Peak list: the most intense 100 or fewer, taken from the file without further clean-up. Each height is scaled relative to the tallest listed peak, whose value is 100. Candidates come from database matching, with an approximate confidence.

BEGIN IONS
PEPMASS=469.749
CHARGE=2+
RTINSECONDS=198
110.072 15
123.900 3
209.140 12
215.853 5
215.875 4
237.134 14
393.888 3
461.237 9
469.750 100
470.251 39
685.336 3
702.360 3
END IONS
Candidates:
* HVEAGRGGR	low, 60%
* another sequence or form	low, 40%
Precursor neutral mass: 937.483 Da
Ion assignments:
110.072: immonium H
209.140: a2
237.134: b2
461.237: p-17^2
469.750: p^2
470.251: p^2+i
685.336: y7-17
702.360: y7

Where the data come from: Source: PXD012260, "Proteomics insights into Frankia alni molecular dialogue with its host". Sample from Frankia alni ACN14a. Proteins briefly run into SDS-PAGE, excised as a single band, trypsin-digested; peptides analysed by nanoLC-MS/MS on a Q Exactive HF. Experimental condition: strain: ACN14a. Proteins were digested with trypsin.